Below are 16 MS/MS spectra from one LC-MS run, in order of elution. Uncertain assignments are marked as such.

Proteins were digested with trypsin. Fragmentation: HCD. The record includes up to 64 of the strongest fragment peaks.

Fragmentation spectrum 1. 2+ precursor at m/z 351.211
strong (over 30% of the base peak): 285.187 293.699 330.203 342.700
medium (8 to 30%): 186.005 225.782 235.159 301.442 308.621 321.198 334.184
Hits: unassigned

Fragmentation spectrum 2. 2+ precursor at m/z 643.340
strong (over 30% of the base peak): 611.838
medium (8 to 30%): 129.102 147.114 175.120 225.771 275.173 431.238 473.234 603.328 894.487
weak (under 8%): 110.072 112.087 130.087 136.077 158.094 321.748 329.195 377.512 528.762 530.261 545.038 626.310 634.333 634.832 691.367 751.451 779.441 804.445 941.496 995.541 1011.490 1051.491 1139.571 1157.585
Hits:
#1 KTDHLTSLDGAK [almost certain]
Explained intensity: 32%
Assigned peaks: 129.10 = y(1)-H2O, 147.11 = y(1), 275.17 = y(3), 634.83 = parent-NH3 2+, 691.37 = y(7), 130.09 = y(1)-NH3, 110.07 = imm H, 804.45 = y(8), 941.50 = y(9), 634.33 = parent-H2O 2+, 1157.59 = y(11), 1139.57 = b(11), 1051.49 = b(10)-NH3, 528.76 = y(10) 2+

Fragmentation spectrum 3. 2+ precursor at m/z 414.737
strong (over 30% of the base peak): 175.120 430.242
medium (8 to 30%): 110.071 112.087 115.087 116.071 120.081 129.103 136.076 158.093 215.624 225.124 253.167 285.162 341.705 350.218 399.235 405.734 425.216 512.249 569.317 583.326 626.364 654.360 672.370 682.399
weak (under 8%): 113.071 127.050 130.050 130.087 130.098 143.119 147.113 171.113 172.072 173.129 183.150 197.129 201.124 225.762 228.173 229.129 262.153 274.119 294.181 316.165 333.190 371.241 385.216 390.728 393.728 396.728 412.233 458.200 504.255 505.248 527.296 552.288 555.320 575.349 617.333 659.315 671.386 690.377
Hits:
#1 (ac)-SLRPSAR [more likely than not]
Assigned peaks: 430.24 = y(4), 175.12 = y(1), 626.36 = a(6), 569.32 = y(5)-NH3, 405.73 = parent-H2O 2+, 399.24 = b(3), 112.09 = imm R-NH3, 158.09 = y(1)-NH3, 225.12 = b(2)-H2O, 682.40 = y(6)-NH3, 654.36 = b(6), 285.16 = y(5)-NH3 2+, 583.33 = b(5), 215.62 = y(4) 2+, 350.22 = y(6) 2+, 341.71 = y(6)-NH3 2+, 130.05 = b(1), 333.19 = y(3), 371.24 = a(3), 412.23 = y(4)-H2O, 229.13 = y(2)-NH3, 316.17 = y(3)-NH3

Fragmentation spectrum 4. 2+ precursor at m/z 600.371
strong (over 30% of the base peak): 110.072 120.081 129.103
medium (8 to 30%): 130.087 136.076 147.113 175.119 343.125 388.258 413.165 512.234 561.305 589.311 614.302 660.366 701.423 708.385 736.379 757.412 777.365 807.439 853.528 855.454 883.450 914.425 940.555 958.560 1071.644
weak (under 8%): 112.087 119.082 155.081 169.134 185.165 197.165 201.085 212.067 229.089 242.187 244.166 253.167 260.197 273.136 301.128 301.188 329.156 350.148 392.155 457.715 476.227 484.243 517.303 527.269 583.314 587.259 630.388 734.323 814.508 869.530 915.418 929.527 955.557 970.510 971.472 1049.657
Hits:
#1 KLAEKIQELK [highly likely]
Explained intensity: 22%
Assigned peaks: 129.10 = y(1)-H2O, 958.56 = y(8), 147.11 = y(1), 130.09 = y(1)-NH3, 1071.64 = y(9), 940.56 = b(8), 260.20 = y(2), 517.30 = y(4), 630.39 = y(5), 242.19 = b(2)
Likely interfering peptide: RGDFLFFHYSGHGTR (3+), giving 175.12 = y(1), 329.16 = b(3), 476.23 = b(4), 527.27 = y(5), 589.31 = b(5), 614.30 = y(6), 736.38 = b(6), 777.37 = y(7), 883.45 = b(7), 914.43 = y(8)

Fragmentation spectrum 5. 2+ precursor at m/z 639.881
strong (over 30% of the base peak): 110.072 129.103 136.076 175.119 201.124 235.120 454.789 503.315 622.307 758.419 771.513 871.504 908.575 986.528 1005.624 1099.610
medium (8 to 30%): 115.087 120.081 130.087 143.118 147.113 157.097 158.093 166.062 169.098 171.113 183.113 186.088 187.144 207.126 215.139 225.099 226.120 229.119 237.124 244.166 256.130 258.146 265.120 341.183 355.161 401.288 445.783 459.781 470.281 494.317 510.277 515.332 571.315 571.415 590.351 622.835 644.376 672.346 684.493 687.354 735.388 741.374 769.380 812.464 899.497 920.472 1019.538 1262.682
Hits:
#1 VSSPHSLGILLR [highly likely]
Explained intensity: 28%
Assigned peaks: 771.51 = y(7), 110.07 = imm H, 175.12 = y(1), 454.79 = y(8) 2+, 503.32 = y(9) 2+, 1005.62 = y(9), 908.58 = y(8), 445.78 = y(8)-H2O 2+, 258.15 = internal SLG, 169.10 = b(2)-H2O, 401.29 = y(3), 158.09 = y(1)-NH3, 256.13 = b(3)-H2O, 590.35 = y(11) 2+
Likely interfering peptide: IGQTGVTYISSGALTHSVK (3+), giving 147.11 = y(1), 171.11 = b(2), 812.46 = y(8), 899.50 = y(9), 986.53 = y(10), 1099.61 = y(11), 1262.68 = y(12)

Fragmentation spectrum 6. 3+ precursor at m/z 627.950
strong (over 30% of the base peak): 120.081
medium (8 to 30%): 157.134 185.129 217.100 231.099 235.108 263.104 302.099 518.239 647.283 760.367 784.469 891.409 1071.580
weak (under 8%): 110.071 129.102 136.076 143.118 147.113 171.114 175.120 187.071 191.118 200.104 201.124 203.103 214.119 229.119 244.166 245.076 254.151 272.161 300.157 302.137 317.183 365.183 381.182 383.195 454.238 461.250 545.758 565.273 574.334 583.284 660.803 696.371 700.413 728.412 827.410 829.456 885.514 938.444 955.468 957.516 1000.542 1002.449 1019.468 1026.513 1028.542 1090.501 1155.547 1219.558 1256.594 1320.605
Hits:
#1 FDEGLTEAQMIEHM(ox)SK [almost certain]
Explained intensity: 68%
Assigned peaks: 120.08 = imm F, 235.11 = a(2), 263.10 = b(2), 302.10 = internal DEG, 647.28 = y(5), 518.24 = y(4), 231.10 = internal TE, 760.37 = y(6), 891.41 = y(7), 827.41 = y(7)-CH4SO, 245.08 = internal DE, 1026.51 = y(9)-CH4SO, 1090.50 = y(9), 583.28 = y(5)-CH4SO, 696.37 = y(6)-CH4SO, 187.07 = internal EG, 381.18 = y(3), 200.10 = internal AQ, 203.10 = internal TE-CO, 272.16 = internal GLT, 143.12 = internal GL-CO, 254.15 = internal GLT-H2O, 110.07 = imm H, 129.10 = y(1)-H2O, 660.80 = y(11) 2+, 300.16 = internal EGL, 955.47 = y(8)-CH4SO, 1002.45 = y(8)-NH3, 1219.56 = y(10), 1019.47 = y(8), 1256.59 = y(11)-CH4SO, 171.11 = internal GL, 1320.61 = y(11), 302.14 = internal TEA, 1155.55 = y(10)-CH4SO, 545.76 = y(9) 2+, 147.11 = y(1), 317.18 = y(3)-CH4SO

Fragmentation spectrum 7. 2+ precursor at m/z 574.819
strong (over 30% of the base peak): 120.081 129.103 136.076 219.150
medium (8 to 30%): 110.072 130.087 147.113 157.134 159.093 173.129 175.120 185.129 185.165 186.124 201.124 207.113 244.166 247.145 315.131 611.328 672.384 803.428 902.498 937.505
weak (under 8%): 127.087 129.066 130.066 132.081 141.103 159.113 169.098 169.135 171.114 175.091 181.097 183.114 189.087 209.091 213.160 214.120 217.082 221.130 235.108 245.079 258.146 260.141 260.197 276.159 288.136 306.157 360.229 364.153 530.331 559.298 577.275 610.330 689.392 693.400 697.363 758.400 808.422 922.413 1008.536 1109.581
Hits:
#1 FVVNDTINVK [highly likely]
Explained intensity: 40%
Assigned peaks: 120.08 = imm F, 129.10 = y(1)-H2O, 219.15 = a(2), 147.11 = y(1), 130.09 = y(1)-NH3, 902.50 = y(8), 247.15 = b(2), 803.43 = y(7), 360.23 = y(3), 689.39 = y(6)

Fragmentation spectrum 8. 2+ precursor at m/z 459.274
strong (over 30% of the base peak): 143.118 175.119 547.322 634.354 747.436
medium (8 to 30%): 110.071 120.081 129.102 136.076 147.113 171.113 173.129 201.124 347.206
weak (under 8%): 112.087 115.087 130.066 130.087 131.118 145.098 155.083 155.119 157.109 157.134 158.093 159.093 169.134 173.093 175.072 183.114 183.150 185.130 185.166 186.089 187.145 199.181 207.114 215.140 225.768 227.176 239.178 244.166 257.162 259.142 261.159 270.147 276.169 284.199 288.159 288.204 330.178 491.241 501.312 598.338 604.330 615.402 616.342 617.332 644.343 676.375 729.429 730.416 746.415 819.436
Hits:
#1 GLLSSLATR [highly likely]
Explained intensity: 72%
Assigned peaks: 634.35 = y(6), 143.12 = a(2), 747.44 = y(7), 175.12 = y(1), 547.32 = y(5), 171.11 = b(2), 201.12 = internal LS, 347.21 = y(3), 173.13 = internal LS-CO, 199.18 = internal LL-CO, 158.09 = y(1)-NH3, 259.14 = y(2)-NH3, 616.34 = y(6)-H2O, 157.13 = internal LA-CO, 145.10 = internal AT-CO, 729.43 = y(7)-H2O, 330.18 = y(3)-NH3, 185.13 = internal LA, 276.17 = y(2), 112.09 = imm R-NH3, 173.09 = internal AT, 284.20 = b(3), 183.11 = internal LS-H2O, 730.42 = y(7)-NH3, 155.08 = internal AT-H2O, 175.07 = internal SS, 617.33 = y(6)-NH3, 157.11 = y(1)-H2O, 227.18 = internal LL

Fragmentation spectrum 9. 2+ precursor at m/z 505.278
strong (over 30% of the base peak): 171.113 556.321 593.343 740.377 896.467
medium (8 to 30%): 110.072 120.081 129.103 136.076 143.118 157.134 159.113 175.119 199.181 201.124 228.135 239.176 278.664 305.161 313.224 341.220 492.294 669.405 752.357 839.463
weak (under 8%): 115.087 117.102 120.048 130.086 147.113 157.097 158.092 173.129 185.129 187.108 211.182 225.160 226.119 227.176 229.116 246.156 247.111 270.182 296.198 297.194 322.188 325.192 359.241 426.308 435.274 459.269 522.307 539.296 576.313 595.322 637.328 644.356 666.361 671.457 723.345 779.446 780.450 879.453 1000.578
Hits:
#1 LGVM(ox)LSAFR [highly likely]
Explained intensity: 38%
Assigned peaks: 740.38 = y(6), 896.47 = y(8), 593.34 = y(5), 171.11 = b(2), 175.12 = y(1), 143.12 = a(2), 120.08 = imm F, 305.16 = y(2)-NH3, 270.18 = b(3), 158.09 = y(1)-NH3, 322.19 = y(2), 576.31 = y(5)-NH3, 723.35 = y(6)-NH3

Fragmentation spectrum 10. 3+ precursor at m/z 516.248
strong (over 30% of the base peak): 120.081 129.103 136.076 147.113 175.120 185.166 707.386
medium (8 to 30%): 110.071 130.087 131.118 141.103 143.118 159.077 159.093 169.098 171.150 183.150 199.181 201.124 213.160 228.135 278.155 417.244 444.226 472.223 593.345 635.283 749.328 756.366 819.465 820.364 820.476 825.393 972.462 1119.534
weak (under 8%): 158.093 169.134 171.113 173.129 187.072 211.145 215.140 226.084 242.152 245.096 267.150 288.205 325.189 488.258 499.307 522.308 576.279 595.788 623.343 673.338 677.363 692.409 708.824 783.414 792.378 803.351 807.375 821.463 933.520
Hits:
#1 LQDAFFFRDEMK [highly likely]
Explained intensity: 30%
Assigned peaks: 120.08 = imm F, 129.10 = y(1)-H2O, 147.11 = y(1), 130.09 = y(1)-NH3, 972.46 = y(7), 825.39 = y(6), 278.16 = y(2), 1119.53 = y(8), 708.82 = y(11)-NH3 2+, 242.15 = b(2), 595.79 = y(9) 2+

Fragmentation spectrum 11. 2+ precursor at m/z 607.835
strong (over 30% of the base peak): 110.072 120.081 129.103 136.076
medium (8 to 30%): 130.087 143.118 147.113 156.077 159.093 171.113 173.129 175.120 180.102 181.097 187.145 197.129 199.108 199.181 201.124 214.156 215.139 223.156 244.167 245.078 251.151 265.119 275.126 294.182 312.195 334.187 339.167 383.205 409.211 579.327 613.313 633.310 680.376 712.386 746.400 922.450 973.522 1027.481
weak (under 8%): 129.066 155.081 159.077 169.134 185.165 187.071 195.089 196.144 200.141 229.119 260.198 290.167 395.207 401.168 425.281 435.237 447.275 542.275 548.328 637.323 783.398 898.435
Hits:
#1 QINLLDEELK [highly likely]
Explained intensity: 16%
Assigned peaks: 129.10 = y(1)-H2O, 147.11 = y(1), 214.16 = a(2), 130.09 = y(1)-NH3, 746.40 = y(6), 339.17 = b(3)-NH3, 973.52 = y(8), 633.31 = y(5), 260.20 = y(2)

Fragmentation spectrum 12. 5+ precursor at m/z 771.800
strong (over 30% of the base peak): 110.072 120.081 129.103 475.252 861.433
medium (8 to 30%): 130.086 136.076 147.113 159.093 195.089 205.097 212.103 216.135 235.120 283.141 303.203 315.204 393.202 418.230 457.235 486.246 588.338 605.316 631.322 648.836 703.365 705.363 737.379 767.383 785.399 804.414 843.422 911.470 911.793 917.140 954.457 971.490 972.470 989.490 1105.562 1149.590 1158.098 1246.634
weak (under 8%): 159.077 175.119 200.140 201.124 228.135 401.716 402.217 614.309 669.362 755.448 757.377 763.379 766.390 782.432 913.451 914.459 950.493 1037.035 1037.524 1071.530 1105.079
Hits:
#1 LNPNGWISVPAPVPERQSEGVEVRATSLPDSAGEAPK [about even]
Assigned peaks: 129.10 = y(1)-H2O, 147.11 = y(1), 315.20 = y(3), 159.09 = imm W, 1246.63 = b(12), 130.09 = y(1)-NH3, 1105.56 = b(21)-H2O 2+, 1149.59 = b(11), 228.14 = b(2), 1071.53 = y(11), 200.14 = a(2)

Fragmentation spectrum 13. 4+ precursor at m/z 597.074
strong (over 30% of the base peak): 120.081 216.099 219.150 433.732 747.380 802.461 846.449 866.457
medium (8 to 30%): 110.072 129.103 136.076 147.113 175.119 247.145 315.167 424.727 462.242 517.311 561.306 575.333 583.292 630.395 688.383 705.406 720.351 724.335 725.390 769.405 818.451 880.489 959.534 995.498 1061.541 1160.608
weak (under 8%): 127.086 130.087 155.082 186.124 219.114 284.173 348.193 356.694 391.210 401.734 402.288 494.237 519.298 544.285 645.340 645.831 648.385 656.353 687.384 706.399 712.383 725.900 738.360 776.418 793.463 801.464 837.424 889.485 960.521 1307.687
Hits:
#1 FVTNVPGVHAIGDVIPGPM(ox)LAHK [highly likely]
Explained intensity: 60%
Assigned peaks: 120.08 = imm F, 219.15 = a(2), 866.46 = y(8), 433.73 = y(8) 2+, 802.46 = y(8)-CH4SO, 216.10 = internal TN, 247.15 = b(2), 315.17 = internal VTN, 110.07 = imm H, 769.41 = y(7), 583.29 = internal PGPM(ox)LA, 147.11 = y(1), 129.10 = y(1)-H2O, 705.41 = y(7)-CH4SO, 561.31 = b(5), 575.33 = internal PGVHAI, 155.08 = internal PG, 130.09 = y(1)-NH3, 284.17 = y(2), 712.38 = y(6), 401.73 = y(8)-CH4SO 2+, 348.19 = b(3), 648.39 = y(6)-CH4SO, 127.09 = internal PG-CO, 645.34 = b(13)-H2O 2+, 356.69 = y(6) 2+, 1307.69 = b(13), 645.83 = b(13)-NH3 2+, 391.21 = internal PGVH

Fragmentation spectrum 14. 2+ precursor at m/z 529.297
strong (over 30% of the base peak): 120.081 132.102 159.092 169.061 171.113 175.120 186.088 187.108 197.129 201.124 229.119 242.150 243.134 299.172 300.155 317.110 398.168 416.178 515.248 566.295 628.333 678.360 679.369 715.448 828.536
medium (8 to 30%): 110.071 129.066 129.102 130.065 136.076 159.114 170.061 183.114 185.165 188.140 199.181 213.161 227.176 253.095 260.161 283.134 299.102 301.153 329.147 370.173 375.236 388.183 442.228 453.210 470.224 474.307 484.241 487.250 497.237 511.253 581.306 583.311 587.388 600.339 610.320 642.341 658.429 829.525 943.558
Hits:
#1 VSGGDVILGQI [almost certain]
Explained intensity: 39%
Assigned peaks: 416.18 = b(5), 243.13 = y(2)-NH3, 132.10 = y(1), 398.17 = b(5)-H2O, 300.16 = y(3)-NH3, 242.15 = y(2)-H2O, 515.25 = b(6), 628.33 = b(7), 317.11 = internal SGGD, 299.17 = y(3)-H2O, 187.11 = b(2), 159.11 = a(2), 388.18 = a(5), 301.15 = b(4), 329.15 = internal GGDV, 487.25 = a(6), 497.24 = b(6)-H2O, 610.32 = b(7)-H2O, 260.16 = y(2), 600.34 = a(7)
Likely interfering peptide: DHSLLLILPSGVYR (3+), giving 175.12 = y(1), 253.10 = b(2), 453.21 = b(4), 566.30 = b(5), 581.31 = y(5), 678.36 = y(6)

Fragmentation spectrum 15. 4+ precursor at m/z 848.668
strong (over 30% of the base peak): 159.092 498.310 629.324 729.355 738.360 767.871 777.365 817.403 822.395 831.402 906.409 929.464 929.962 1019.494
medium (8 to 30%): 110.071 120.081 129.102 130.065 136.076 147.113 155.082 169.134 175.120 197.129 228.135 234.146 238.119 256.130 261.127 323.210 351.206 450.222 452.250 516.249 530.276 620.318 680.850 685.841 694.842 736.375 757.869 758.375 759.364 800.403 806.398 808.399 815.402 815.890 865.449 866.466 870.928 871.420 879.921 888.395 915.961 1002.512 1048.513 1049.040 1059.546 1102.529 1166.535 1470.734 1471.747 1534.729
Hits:
#1 RLIDYGFHGPTMSWPVPGTLM(ox)IEPTESESK [highly likely]
Explained intensity: 87%
Assigned peaks: 777.37 = y(7), 929.96 = b(16) 2+ isotope, 729.36 = b(13)-H2O 2+, 738.36 = b(13) 2+, 767.87 = y(14) 2+, 929.46 = b(16) 2+, 831.40 = b(14) 2+, 822.40 = b(14)-H2O 2+, 159.09 = imm W, 817.40 = y(15) 2+, 906.41 = y(8), 498.31 = b(4), 1019.49 = y(9), 629.32 = b(11) 2+, 871.42 = b(15)-NH3 2+, 1002.51 = b(8), 129.10 = y(1)-H2O, 256.13 = internal GPT, 238.12 = internal GPT-H2O, 759.36 = y(7)-H2O, 694.84 = b(12) 2+, 870.93 = b(15)-H2O 2+, 1166.54 = y(10), 169.13 = internal PV-CO, 120.08 = imm F, 620.32 = b(11)-H2O 2+, 865.45 = b(7), 808.40 = y(15)-H2O 2+, 450.22 = y(4), 516.25 = internal PGTLM(ox), 234.15 = y(2), 888.40 = y(8)-H2O, 136.08 = imm Y, 452.25 = internal PVPGT, 1534.73 = y(14), 110.07 = imm H, 155.08 = internal GP, 879.92 = b(15) 2+, 1059.55 = b(9), 261.13 = internal LM(ox), 197.13 = internal PV, 530.28 = b(9) 2+, 1048.51 = b(19)-NH3 2+, 147.11 = y(1), 1102.53 = y(10)-CH4SO, 685.84 = b(12)-H2O 2+, 1471.75 = y(14)-CH4SO isotope, 1470.73 = y(14)-CH4SO, 351.21 = internal PVPG

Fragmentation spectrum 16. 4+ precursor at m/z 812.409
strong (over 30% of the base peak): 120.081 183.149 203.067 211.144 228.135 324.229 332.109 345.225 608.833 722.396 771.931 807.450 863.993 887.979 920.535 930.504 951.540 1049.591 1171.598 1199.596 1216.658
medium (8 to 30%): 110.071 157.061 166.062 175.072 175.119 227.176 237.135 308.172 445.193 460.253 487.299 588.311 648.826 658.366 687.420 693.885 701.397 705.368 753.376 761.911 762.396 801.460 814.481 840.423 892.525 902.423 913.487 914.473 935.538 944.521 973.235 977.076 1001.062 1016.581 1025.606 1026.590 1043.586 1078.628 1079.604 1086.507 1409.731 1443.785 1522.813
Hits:
#1 VHALTDGRDVLDGSSVGFM(ox)ETLENSLAQLR [highly likely]
Explained intensity: 14%
Assigned peaks: 930.50 = y(8), 120.08 = imm F, 237.14 = b(2), 175.12 = y(1), 801.46 = y(7), 840.42 = b(17) 2+, 110.07 = imm H, 753.38 = b(15)-H2O 2+, 308.17 = b(3), 487.30 = y(4), 1043.59 = y(9), 687.42 = y(6)